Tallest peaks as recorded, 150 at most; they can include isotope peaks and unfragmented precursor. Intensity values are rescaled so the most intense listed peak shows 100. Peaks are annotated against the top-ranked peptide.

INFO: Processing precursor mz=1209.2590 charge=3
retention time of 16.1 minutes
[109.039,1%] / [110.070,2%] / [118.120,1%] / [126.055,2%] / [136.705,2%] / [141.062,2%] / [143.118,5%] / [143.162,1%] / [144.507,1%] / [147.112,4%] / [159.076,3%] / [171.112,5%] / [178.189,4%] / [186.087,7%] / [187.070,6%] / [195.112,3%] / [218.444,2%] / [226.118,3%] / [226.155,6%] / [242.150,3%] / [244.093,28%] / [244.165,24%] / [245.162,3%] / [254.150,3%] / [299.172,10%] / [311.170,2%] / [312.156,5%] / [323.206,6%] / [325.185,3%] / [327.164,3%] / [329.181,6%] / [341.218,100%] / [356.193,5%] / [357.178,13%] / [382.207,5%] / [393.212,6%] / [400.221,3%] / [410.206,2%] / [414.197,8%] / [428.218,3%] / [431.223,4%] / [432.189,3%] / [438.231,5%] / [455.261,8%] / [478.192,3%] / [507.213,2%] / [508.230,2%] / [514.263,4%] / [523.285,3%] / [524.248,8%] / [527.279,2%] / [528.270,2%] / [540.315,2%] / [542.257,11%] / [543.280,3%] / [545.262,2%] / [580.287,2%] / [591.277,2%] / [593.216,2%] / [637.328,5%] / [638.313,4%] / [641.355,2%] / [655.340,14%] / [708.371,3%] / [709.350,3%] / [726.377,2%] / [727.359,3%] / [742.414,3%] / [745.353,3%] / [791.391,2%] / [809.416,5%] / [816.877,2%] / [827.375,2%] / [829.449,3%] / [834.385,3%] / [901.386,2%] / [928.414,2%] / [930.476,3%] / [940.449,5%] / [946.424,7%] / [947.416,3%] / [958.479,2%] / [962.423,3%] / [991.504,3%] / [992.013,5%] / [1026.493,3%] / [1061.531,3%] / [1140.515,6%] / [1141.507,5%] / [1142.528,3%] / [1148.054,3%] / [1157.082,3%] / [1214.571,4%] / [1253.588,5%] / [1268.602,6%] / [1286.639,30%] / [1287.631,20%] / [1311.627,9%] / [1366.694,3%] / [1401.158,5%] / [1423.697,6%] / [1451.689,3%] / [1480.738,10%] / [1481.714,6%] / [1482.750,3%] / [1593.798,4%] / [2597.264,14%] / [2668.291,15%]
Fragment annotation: 147.112 [y1] | 244.165 [y2] | 341.218 [y3] | 171.112 [y3++] | 455.261 [y4] | 641.355 [y6] | 742.414 [y7] | 829.449 [y8] | 930.476 [y9] | 1061.531 [y10] | 1286.639 [y12] | 1423.697 [y13] | 1480.738 [y14] | 1593.798 [y15] | 991.504 [y18++] | 2597.264 [y24] | 2668.291 [y25] | 187.070 [b2] | 244.093 [b3] | 357.178 [b4] | 414.197 [b5] | 542.257 [b6] | 655.340 [b7] | 726.377 [b8] | 958.479 [b10] | 226.155 [y2-H2O] | 323.206 [y3-H2O] | 438.231 [y4-NH3] | 1148.054 [y21-NH3++] | 524.248 [b6-H2O] | 637.328 [b7-H2O] | 638.313 [b7-NH3] | 708.371 [b8-H2O] | 709.350 [b8-NH3] | 809.416 [b9-H2O] | 940.449 [b10-H2O] | 159.076 [a2] | 329.181 [a4] | 514.263 [a6] | 186.087 [internal GQ] | 195.112 [internal PP] | 226.118 [internal PQ] | 242.150 [internal QL] | 299.172 [internal LGQ] | 356.193 [internal GLGQ] | 478.192 [internal QSDF] | 110.070 [imm. H] | 992.013 [y18++ isotope] | 1287.631 [y12 isotope]
Best candidate: DAGLGQLATMAGIDQSDFQLLGHPQMTSTVSNPPK
Probability correct: 99%
PTMs: none
Chemical formula: C155H249N43O53S2
Mass error: -0.0 ppm
Share of listed intensity explained: 71%
Backbone bonds with an ion: 23 of 34
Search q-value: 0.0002
Precursor neutral mass: 3624.755 Da
Order taken from the database: D1-A2, T9-M10, G12-D17, F18-L20, P24-Q25, V30-S31

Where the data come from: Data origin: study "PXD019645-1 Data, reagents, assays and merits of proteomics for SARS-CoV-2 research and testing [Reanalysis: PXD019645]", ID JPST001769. Digest: trypsin. Measurements were performed with Orbitrap Fusion Lumos as the instrument.